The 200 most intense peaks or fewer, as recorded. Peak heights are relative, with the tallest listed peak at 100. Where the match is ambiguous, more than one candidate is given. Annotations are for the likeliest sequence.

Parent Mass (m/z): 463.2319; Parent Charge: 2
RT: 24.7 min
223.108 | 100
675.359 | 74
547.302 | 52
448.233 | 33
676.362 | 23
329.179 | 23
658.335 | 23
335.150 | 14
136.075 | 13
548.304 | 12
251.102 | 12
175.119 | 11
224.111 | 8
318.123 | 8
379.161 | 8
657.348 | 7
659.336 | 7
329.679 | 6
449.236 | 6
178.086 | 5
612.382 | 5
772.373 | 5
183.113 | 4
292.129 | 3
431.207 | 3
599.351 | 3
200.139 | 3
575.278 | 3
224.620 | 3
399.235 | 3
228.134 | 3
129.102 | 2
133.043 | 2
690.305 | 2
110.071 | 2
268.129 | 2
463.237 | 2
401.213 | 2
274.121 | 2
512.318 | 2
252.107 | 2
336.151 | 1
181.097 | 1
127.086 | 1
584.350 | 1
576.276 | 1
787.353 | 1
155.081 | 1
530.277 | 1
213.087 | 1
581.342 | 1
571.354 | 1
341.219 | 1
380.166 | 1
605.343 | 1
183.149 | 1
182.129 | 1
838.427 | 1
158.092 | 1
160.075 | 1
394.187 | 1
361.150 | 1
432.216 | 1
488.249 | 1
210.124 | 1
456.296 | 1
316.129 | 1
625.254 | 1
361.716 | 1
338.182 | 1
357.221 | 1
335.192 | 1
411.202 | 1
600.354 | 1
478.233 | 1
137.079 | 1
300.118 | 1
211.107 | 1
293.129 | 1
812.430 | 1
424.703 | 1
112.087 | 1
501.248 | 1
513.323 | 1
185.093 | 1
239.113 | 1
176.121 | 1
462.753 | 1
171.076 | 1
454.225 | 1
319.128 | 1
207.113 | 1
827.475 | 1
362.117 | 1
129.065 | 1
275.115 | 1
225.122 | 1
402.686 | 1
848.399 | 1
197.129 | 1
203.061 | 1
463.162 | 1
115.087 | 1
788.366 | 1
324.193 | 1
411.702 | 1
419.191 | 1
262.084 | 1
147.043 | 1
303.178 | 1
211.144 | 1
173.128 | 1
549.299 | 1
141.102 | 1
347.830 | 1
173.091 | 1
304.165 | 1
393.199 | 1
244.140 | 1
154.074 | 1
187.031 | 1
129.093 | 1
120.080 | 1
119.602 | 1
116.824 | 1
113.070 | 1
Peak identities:
112.087  immonium R-NH3
133.043  immonium C(cam)
136.075  immonium Y
137.079  immonium Y+i
158.092  y1-NH3
175.119  y1
176.121  y1+i
200.139  internal QV-CO
223.108  a2
224.111  a2+i
228.134  internal QV
251.102  b2
252.107  b2+i
274.121  internal IC[Carbamidomethyl]
292.129  internal YQ
293.129  internal YQ+i
318.123  y2-NH3
319.128  y2-NH3+i
335.150  y2
336.151  y2+i
338.182  y5(2+)
341.219  internal QVI
361.150  b3-H2O
379.161  b3
380.166  b3+i
411.202  y6-NH3(2+)
411.702  y6-NH3(2+)+i
431.207  y3-NH3
448.233  y3
449.236  y3+i
454.225  precursor-H2O(2+)
478.233  b4
501.248  internal QVIC[Carbamidomethyl]
530.277  y4-NH3
547.302  y4
548.304  y4+i
658.335  y5-NH3
659.336  y5-NH3+i
675.359  y5
676.362  y5+i
838.427  y6
Candidates, best first:
- SYQVIC[Carbamidomethyl]R | secure, 99%
PTMs: carbamidomethylation on C6; Matched intensity: 77%; Backbone bonds with an ion: 6 of 6; Order not shown by the fragments: none

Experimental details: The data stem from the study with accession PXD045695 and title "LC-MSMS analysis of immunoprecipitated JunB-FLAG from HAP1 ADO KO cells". Source organism: Homo sapiens. Conditions of this sample: strain: HAP1; material: cells; genotype: ADO knockout, transfected with JUNB-FLAG plasmid; health: chronic myelogenous leukemia derived cell line; treatment: non-targeting control siRNA; dose: 25 nM siRNA; medium: IMDM; extract: JUNB-FLAG immunoprecipitation (Flag-Trap), Arg-C digest. Instrument = Orbitrap Eclipse; fragmentation = HCD.